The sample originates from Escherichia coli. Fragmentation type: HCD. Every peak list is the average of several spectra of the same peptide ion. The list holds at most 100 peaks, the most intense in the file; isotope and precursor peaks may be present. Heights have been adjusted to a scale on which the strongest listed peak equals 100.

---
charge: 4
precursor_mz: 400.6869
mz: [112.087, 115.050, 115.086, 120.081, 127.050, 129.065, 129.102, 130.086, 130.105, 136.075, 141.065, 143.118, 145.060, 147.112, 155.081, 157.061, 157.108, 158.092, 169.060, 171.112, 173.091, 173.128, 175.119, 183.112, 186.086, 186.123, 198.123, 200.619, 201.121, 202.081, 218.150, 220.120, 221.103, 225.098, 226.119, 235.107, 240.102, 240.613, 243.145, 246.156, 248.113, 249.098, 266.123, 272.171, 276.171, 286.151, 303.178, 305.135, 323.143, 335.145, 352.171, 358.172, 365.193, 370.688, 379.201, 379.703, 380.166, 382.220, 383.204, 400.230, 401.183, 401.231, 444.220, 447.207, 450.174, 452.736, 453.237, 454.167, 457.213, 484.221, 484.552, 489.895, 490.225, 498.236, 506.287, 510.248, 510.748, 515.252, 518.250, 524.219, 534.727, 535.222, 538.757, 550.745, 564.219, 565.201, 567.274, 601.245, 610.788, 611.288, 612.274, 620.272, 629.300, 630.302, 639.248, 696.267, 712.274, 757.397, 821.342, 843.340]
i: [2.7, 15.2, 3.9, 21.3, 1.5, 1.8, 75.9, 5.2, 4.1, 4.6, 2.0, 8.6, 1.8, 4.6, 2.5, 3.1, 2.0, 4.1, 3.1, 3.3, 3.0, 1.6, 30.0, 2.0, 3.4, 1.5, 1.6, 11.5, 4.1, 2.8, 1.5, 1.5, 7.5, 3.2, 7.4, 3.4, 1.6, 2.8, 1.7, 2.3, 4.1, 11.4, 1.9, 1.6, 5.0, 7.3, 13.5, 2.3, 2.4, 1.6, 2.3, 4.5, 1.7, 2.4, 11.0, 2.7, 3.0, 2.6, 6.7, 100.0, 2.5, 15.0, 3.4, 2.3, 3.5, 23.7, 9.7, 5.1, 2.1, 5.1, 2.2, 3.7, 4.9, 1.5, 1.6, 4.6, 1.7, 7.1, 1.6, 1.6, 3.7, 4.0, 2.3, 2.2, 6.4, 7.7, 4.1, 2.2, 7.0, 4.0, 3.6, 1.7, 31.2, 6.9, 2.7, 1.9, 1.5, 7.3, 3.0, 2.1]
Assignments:
m/z 175.119: y1
m/z 303.178: y2
m/z 200.619: y3++
m/z 515.252: y4
m/z 629.300: y5
m/z 757.397: y6
m/z 379.201: y6++
m/z 452.736: y7++
m/z 510.248: y8++
m/z 538.757: y9++
m/z 567.274: y10++
m/z 610.788: y11++
m/z 115.050: b2
m/z 380.166: b4
m/z 524.219: b6
m/z 696.267: b8
m/z 843.340: b9
m/z 157.108: y1-H2O
m/z 158.092: y1-NH3
m/z 286.151: y2-NH3
m/z 382.220: y3-H2O
m/z 383.204: y3-NH3
m/z 498.236: y4-NH3
m/z 612.274: y5-NH3
m/z 370.688: y6-NH3++
m/z 444.220: y7-NH3++
m/z 225.098: b3-H2O
m/z 450.174: b5-NH3
m/z 564.219: b7-NH3
m/z 534.727: b11-NH3++
m/z 352.171: a4
m/z 127.050: internal SG-H2O
m/z 145.060: internal SG
m/z 186.086: internal GQ
m/z 198.123: internal PQ-CO
m/z 202.081: internal SGG
m/z 226.119: internal PQ
m/z 243.145: internal KN
m/z 266.123: internal QH
m/z 276.171: internal FK
m/z 323.143: internal GQH
m/z 358.172: internal KND
m/z 112.087: imm. R-NH3
m/z 120.081: imm. F
m/z 201.121: y3++ isotope
m/z 379.703: y6++ isotope
m/z 453.237: y7++ isotope
m/z 510.748: y8++ isotope
m/z 535.222: b11-NH3++ isotope
m/z 611.288: y11++ isotope
m/z 630.302: y5 isotope
Ranking: {"GGQHSGGN[Deamidated]FKNDPQR": "99%"}
PTMs: deamidation on N8 | Chemical formula: C65H98N24O24